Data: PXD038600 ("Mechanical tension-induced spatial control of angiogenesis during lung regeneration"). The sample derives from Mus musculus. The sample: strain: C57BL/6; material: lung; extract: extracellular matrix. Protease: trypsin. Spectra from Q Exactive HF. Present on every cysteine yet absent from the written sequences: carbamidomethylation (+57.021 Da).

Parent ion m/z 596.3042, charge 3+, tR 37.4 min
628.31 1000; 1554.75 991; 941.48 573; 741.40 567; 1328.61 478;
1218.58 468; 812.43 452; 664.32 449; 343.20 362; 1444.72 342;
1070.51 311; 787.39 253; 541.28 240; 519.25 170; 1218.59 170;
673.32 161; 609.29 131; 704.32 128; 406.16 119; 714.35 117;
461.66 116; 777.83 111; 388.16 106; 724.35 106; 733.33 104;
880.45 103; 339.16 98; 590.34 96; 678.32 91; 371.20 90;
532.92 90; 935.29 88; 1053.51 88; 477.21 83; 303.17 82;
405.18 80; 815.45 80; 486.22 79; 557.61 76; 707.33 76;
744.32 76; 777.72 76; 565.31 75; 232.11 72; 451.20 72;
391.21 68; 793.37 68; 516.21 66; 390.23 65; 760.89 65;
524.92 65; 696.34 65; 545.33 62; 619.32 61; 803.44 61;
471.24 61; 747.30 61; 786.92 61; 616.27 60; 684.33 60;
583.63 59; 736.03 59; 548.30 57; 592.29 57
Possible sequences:
1. TLQVQFEEAISTHQR (high, 99%)
Mods: none
Protein's organism: Mus musculus
Precursor neutral mass: 1785.891 Da
Order not shown by the fragments: T1-Q3, T12-R15
Explained peaks:
628.31 1000 (y5+); 1554.75 991 (y13-H2O+); 941.48 573 (y8+); 741.40 567 (y6+); 1328.61 478 (y11-NH3+);
1218.58 468 (?); 812.43 452 (y7+); 664.32 449 (y11-H2O++); 343.20 362 (b3+); 1444.72 342 (?);
1070.51 311 (y9+); 787.39 253 (?); 541.28 240 (y4+); 519.25 170 (?); 1218.59 170 (?);
673.32 161 (y11++); 609.29 131 (y10++); 704.32 128 (?); 406.16 119 (FEE internal); 714.35 117 (y12-NH3++);
461.66 116 (?); 777.83 111 (?); 388.16 106 (?); 724.35 106 (?); 733.33 104 (?);
880.45 103 (?); 339.16 98 (?); 590.34 96 (?); 678.32 91 (?); 371.20 90 (y6++);
532.92 90 (?); 935.29 88 (?); 1053.51 88 (?); 477.21 83 (?); 303.17 82 (?);
405.18 80 (QFE internal); 815.45 80 (?); 486.22 79 (?); 557.61 76 (?); 707.33 76 (?);
744.32 76 (?); 777.72 76 (?); 565.31 75 (?); 232.11 72 (?); 451.20 72 (?);
391.21 68 (?); 793.37 68 (?); 516.21 66 (?); 390.23 65 (?); 760.89 65 (?);
524.92 65 (?); 696.34 65 (?); 545.33 62 (?); 619.32 61 (?); 803.44 61 (?);
471.24 61 (y8++); 747.30 61 (?); 786.92 61 (?); 616.27 60 (?); 684.33 60 (?);
583.63 59 (?); 736.03 59 (?); 548.30 57 (?); 592.29 57 (?)